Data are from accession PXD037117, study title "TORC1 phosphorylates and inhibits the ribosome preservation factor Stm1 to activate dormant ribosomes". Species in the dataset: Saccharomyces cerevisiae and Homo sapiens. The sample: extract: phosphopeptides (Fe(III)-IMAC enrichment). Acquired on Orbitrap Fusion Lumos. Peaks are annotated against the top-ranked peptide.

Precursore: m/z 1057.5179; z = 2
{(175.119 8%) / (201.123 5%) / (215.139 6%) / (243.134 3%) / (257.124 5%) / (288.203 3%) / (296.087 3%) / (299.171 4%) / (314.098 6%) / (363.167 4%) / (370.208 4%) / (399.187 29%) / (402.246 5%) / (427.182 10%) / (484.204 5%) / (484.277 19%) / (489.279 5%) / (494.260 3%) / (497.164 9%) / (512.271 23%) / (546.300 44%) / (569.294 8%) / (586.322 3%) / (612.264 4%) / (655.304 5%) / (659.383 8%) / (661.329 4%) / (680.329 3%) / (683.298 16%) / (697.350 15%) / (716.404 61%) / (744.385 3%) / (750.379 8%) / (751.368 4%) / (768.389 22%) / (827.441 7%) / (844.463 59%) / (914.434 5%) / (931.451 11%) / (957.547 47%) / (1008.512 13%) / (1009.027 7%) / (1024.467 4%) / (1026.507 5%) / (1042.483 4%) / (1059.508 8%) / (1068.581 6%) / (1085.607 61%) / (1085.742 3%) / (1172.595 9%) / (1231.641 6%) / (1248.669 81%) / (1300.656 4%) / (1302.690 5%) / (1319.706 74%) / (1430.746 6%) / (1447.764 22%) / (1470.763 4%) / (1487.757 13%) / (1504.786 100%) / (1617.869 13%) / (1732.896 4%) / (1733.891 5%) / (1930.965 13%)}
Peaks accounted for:
175.12	y1 +R
288.20	y2 +L
402.25	y3 +N
489.28	y4 +S
546.30	y5 +G
659.38	y6 +L
716.40	y7 +G
844.46	y8 +Q
957.55	y9 +L
1085.61	y10 +Q
1248.67	y11 +Y
1319.71	y12 +A
1447.76	y13 +Q
1504.79	y14 +G
1617.87	y15 +I
1732.90	y16 +D
201.12	b2 +IS
497.16	b4 +T[Phospho]D
827.44	y8-NH3
1068.58	y10-NH3
1231.64	y11-NH3
1302.69	y12-NH3
1430.75	y13-NH3
1487.76	y14-NH3
744.39	y14-NH3(2+)
399.19	b4-H3PO4
512.27	b5-H3PO4
569.29	b6-H3PO4
697.35	b7-H3PO4
768.39	b8-H3PO4
931.45	b9-H3PO4
1059.51	b10-H3PO4
1172.60	b11-H3PO4
1300.66	b12-H3PO4
1470.76	b14-H3PO4
257.12	internal GQA
299.17	internal IGQ
363.17	internal QAY
370.21	internal QLQ
1733.89	y16 iso1
Peptide: IST[Phospho]DIGQAYQLQGLGSNLR
Match probability: 0.70
Alternative assignments: IS[Phospho]TDIGQAYQLQGLGSNLR (0.25)
Observed mass: 2113.021 Da